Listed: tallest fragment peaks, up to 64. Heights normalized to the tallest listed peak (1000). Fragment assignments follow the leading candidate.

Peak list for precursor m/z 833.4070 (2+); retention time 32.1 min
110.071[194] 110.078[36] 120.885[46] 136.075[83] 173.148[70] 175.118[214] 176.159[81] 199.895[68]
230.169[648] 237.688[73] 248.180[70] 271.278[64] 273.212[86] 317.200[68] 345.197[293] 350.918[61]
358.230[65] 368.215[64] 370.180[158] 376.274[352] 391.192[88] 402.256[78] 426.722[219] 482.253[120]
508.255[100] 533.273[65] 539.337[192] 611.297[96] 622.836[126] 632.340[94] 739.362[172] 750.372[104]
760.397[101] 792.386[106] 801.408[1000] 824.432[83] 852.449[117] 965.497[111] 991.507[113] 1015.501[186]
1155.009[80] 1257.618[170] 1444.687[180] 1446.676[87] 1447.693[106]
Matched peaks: y_1 (175.118) | y_3 (391.192) | b_1 (345.197) | b_2 (482.253) | b_3 (611.297) | b_4 (739.362) | b_5 (852.449) | b_5 2+ (426.722) | b_6 (1015.501) | b_6 2+ (508.255) | y_6-CH4SO (750.372) | b_8-H2O (1257.618) | a_1 (317.200) | parent-CH4SO 2+ (801.408) | imm. H (110.071) | imm. Y (136.075) | tag ion (230.169)
Peptide matches:
- [TMT6plex]-DHEQLYIM[Oxidation]SER - 99%
Mods: a TMT 6/10/11-plex tag on the N-terminus and oxidation on M8; Molecular formula: C68[13C]4H113N18[15N]O24S; Explained intensity: 58%; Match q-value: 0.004; Precursor neutral mass: 1664.799 Da

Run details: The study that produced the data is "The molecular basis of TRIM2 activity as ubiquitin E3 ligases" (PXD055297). Species in the dataset: Homo sapiens and Mus musculus. Sample details: method: TMT isobaric labelling, high pH reversed-phase fractionation, nanoLC-MS/MS DDA; fraction: fraction 7. Digested with trypsin. Precursors were fragmented using HCD.